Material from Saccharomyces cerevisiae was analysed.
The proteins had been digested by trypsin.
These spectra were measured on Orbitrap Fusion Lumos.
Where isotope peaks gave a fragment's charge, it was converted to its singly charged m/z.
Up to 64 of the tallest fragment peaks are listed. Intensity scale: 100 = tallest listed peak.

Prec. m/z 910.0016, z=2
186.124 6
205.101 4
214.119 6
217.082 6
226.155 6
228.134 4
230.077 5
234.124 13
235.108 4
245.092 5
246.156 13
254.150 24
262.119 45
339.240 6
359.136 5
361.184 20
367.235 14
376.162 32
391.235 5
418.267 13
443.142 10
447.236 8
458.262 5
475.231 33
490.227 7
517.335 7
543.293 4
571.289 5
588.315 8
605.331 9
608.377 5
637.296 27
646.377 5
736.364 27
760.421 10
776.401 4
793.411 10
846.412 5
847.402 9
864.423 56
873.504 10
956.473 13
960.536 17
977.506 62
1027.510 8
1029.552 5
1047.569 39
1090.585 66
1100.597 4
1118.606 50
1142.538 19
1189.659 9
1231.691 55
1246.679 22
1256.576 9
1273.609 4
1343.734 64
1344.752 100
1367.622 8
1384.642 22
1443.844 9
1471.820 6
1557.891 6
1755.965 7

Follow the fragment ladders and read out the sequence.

The precursor at m/z 910.0016 with charge 2+ has a neutral mass of 1817.989 Da.

Here is the y series, read from the C-terminus and starting from water plus a proton (19.018):
y ion 418.267: +399.249 = an unassigned stretch
y ion 517.335: +99.068 = V
y ion 646.377: +129.042 = E
y ion 760.421: +114.044 = N
y ion 873.504: +113.083 = L/I
y ion 960.536: +87.032 = S
y ion 1047.569: +87.033 = S
y ion 1118.606: +71.037 = A
y ion 1231.691: +113.085 = L/I
y ion 1443.844: +212.153 = a gap, perhaps L/I + V
y ion 1557.891: +114.047 = N
From: last y ion; to: whole peptide (MH+); difference: 261.10 = a gap, perhaps F + N

b series | from N-terminus | start H+ (1.007):
b2 262.119: +261.112 = a gap, perhaps F + N
b3 376.162: +114.043 = N
b4 475.231: +99.069 = V
b5 588.315: +113.084 = L/I

These singly charged ions give only part of the sequence: (261.112 Da)NVLLASSLNEV(399.249 Da). Leu and Ile weigh the same, so both are written L.

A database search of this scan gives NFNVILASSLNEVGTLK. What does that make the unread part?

261.112: NF, 261.111 by calculation
399.249: GTLK, 399.248 by calculation
The whole peptide comes to 1817.989 Da, against 1817.989 measured.

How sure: 0.99
Annotated peaks: int(NV-CO) (186.12) | int(NV) (214.12) | int(LN) (228.13) | a2 (234.12) | b2-NH3 (245.09) | b2 (262.12) | b3-NH3 (359.14) | b3 (376.16) | y4 (418.27) | a4 (447.24) | b4 (475.23) | y5 (517.34) | b5-NH3 (571.29) | b5 (588.32) | y6 (646.38) | y7 (760.42) | y8 (873.50) | y9 (960.54) | y10-H2O (1029.55) | y10 (1047.57) | y11-H2O (1100.60) | y11 (1118.61) | y12 (1231.69) | y14 (1443.84) | y15 (1557.89)